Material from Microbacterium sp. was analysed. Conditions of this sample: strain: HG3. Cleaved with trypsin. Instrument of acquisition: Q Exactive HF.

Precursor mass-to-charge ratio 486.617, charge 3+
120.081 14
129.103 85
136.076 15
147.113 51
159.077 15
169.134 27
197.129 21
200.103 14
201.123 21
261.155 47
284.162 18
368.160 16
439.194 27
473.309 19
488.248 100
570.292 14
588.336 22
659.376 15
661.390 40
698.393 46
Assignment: PVYGAPIVTSLVNK (very high)
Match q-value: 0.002
Measured neutral mass: 1456.829 Da
Cleavage: one end was not made by the enzyme
Order not shown by the fragments: P1-V2, Y3-A5, P6-I7, T9-S10, L11-V12
Assignments: 129.103 [y1-H2O], 136.076 [immonium Y], 147.113 [y1], 169.134 [a2], 197.129 [b2], 201.123 [int. VT], 261.155 [y2], 473.309 [y4], 488.248 [b5], 661.390 [y6], 698.393 [b7]